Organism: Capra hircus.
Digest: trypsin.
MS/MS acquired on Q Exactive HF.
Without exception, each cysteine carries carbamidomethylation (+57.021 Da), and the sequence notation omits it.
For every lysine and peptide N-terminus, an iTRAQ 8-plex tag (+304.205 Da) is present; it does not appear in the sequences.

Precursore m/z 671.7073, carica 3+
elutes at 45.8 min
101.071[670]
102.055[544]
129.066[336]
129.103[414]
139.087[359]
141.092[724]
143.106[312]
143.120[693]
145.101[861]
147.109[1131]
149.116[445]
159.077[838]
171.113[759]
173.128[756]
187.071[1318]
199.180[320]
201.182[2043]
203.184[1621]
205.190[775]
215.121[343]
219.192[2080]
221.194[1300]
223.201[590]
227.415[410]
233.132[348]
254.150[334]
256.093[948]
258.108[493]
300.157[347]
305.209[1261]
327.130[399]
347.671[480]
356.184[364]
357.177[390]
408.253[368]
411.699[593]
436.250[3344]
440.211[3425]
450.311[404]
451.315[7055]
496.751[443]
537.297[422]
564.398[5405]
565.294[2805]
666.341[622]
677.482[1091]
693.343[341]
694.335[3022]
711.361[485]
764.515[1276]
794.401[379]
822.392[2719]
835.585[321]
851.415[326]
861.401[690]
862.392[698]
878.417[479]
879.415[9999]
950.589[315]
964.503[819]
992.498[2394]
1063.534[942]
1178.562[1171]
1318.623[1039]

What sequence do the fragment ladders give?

The precursor sits at m/z 671.7073 with charge 3+, so the neutral mass is 2012.100 Da.

y ions, from the C-terminus, starting at water plus a proton (19.018):
y1 451.315: +432.297 = K(+304.21)
y2 564.398: +113.083 = L/I
y3 677.482: +113.084 = L/I
y4 764.515: +87.033 = S
Spacing between the final y ion and MH+: 1248.59 = a gap (residues unknown)

The b ions, taken from the N-terminus, build up from a proton (1.007):
b1 436.250: +435.243 = M with the terminal +304.21
b2 565.294: +129.044 = E
b3 694.335: +129.041 = E
b4 822.392: +128.057 = Q
b5 879.415: +57.023 = G
b6 992.498: +113.083 = L/I
b7 1063.534: +71.036 = A
b8 1178.562: +115.028 = D

b 1178.562 plus y 764.515 differs from the neutral mass plus two protons by 71.04 = A

matched_peptide = MEEQGLADASLLK; calculated_mass = 2012.107 Da. The mass differences alone cannot distinguish L from I.

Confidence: secure, 99%
Ions assigned: 101.071 = imm. Q | 102.055 = imm. E | 159.077 = internal AS | 171.113 = internal GL | 187.071 = internal AD | 258.108 = internal EQ | 305.209 = intact tag | 357.177 = internal GLAD | 408.253 = a1+ | 436.250 = b1+ | 451.315 = y1+ | 537.297 = a2+ | 564.398 = y2+ | 565.294 = b2+ | 666.341 = a3+ | 677.482 = y3+ | 694.335 = b3+ | 764.515 = y4+ | 794.401 = a4+ | 822.392 = b4+ | 851.415 = a5+ | 861.401 = b5-H2O+ | 862.392 = b5-NH3+ | 879.415 = b5+ | 964.503 = a6+ | 992.498 = b6+ | 1063.534 = b7+ | 1178.562 = b8+ | 1318.623 = b10-H2O+